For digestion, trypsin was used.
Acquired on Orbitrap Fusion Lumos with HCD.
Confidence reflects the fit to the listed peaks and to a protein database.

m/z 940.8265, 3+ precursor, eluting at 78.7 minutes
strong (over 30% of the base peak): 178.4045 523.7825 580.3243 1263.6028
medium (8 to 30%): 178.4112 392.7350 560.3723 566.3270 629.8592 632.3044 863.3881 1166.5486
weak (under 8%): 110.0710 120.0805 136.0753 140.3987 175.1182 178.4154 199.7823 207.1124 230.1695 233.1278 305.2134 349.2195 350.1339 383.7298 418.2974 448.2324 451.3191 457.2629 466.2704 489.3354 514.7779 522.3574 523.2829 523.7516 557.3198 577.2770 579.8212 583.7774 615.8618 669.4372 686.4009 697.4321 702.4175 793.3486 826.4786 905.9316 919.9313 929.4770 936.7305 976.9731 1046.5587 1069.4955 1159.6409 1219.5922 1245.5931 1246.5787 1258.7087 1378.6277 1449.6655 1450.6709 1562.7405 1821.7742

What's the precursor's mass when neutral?
It is 2819.458 Da, since (m/z − 1.00728) × 3 gives that value.

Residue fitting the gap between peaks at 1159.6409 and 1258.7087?
A gap of 99.0678 fits valine (V), residue mass 99.0684.

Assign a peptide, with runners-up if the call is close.
[TMTpro]-IAAHSFDIVIADPPYLSEEC[Carbamidomethyl]LR, 99%

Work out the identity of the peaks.
175.12 → y(1)
448.23 → y(3)
577.28 → y(4)
793.35 → y(6)
1069.50 → y(8)
1166.55 → y(9)
583.78 → y(9)(2+)
1263.60 → y(10)
632.30 → y(10)(2+)
1378.63 → y(11)
1449.67 → y(12)
1562.74 → y(13)
418.30 → b(1)
489.34 → b(2)
560.37 → b(3)
697.43 → b(4)
349.22 → b(4)(2+)
392.74 → b(5)(2+)
466.27 → b(6)(2+)
1046.56 → b(7)
523.78 → b(7)(2+)
1159.64 → b(8)
580.32 → b(8)(2+)
1258.71 → b(9)
629.86 → b(9)(2+)
686.40 → b(10)(2+)
1245.59 → y(10)-H2O
1246.58 → y(10)-NH3
383.73 → b(5)-H2O(2+)
457.26 → b(6)-H2O(2+)
514.78 → b(7)-H2O(2+)
669.44 → a(4)
350.13 → internal SFD
110.07 → immonium H
120.08 → immonium F
136.08 → immonium Y
305.21 → cleaved tag
1450.67 → y(12) 13C

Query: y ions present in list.
y1, y3, y4, y6, y8, y9, y10, y11, y12 and y13.

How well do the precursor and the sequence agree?
The mass error is +3.1 ppm, as the calculated m/z is 940.8236.